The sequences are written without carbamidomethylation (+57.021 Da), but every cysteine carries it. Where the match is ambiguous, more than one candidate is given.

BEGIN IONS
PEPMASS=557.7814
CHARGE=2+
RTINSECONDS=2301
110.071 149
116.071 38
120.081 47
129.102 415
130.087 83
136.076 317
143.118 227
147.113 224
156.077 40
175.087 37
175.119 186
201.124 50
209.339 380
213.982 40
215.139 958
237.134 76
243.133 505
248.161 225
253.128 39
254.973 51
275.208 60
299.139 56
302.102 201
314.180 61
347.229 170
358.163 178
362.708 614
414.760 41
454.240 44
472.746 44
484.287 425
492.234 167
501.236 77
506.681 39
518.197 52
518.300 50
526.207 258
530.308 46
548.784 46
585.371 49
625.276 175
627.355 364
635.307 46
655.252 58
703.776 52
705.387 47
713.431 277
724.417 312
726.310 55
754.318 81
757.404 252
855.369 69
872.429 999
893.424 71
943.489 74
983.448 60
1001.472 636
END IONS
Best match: IEDCIHVTK
Reliability: 99%
Precursor error: -0.5 ppm | Matched intensity: 57% | Cleavages seen: 8 of 8 | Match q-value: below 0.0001 | Protein: Peptidase M24 family protein (BSQ49_08325, A0A3Q8CCN5) | Protein positions: 341-349 | Organism: Liquorilactobacillus hordei | Order taken from the database: none
Explained peaks: 110.071 imm(H) | 129.102 y1-H2O+ | 130.087 y1-NH3+ | 147.113 y1+ | 201.124 internal-VT | 215.139 a2+ | 237.134 internal-HV | 243.133 b2+ | 248.161 y2+ | 347.229 y3+ | 358.163 b3+ | 484.287 y4+ | 492.234 y8-H2O++ | 501.236 y8++ | 518.197 b4+ | 526.207 internal-DCIH | 757.404 y6+ | 872.429 y7+ | 1001.472 y8+

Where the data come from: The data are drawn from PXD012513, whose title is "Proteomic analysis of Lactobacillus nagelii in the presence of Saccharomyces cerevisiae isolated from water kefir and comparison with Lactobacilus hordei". Sample details: organism: Liquorilactobacillus hordei; strain: TMW 1.1822; material: whole culture cells; treatment: none (single culture); time: 10 hour; medium: water kefir medium. The digesting enzyme was trypsin. Mass spectrometer: Q Exactive HF. Fragmentation method: HCD.